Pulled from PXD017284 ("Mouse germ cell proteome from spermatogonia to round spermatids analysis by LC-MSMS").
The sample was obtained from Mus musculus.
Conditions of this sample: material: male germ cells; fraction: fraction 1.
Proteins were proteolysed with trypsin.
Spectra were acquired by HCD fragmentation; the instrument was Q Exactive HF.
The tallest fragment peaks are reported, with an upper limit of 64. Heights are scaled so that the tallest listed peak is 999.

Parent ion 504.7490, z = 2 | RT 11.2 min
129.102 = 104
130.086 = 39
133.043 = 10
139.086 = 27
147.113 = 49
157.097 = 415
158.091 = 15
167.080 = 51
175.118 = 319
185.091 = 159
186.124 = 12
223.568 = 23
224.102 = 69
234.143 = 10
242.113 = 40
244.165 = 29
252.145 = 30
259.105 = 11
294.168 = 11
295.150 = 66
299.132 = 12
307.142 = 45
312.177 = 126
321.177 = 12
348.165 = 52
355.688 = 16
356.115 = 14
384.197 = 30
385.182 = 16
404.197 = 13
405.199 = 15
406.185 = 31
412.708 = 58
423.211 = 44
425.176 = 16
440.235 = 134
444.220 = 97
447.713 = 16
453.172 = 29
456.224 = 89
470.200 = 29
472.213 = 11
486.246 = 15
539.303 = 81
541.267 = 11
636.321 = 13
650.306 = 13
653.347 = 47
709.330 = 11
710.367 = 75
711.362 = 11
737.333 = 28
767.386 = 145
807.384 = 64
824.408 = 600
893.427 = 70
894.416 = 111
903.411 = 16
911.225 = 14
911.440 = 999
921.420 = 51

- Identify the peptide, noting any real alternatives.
  PSGGGNVQHR
Confidence in the match: high, 99%

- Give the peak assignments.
  157.097: a2
158.091: y1-NH3
167.080: b2-H2O
175.118: y1
185.091: b2
224.102: b3-H2O
242.113: b3
259.105: int. SGGG
294.168: y2-H2O
295.150: y2-NH3
299.132: b4
312.177: y2
355.688: y6++
384.197: y7++
404.197: y8-NH3++
412.708: y8++
423.211: y3-NH3
440.235: y3
447.713: y9-NH3++
453.172: b6-NH3
456.224: y9++
470.200: b6
539.303: y4
636.321: y5-NH3
653.347: y5
710.367: y6
767.386: y7
807.384: y8-NH3
824.408: y8
893.427: y9-H2O
894.416: y9-NH3
911.440: y9

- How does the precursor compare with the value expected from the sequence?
  With a calculated m/z of 504.7521, the error comes to -6.2 ppm.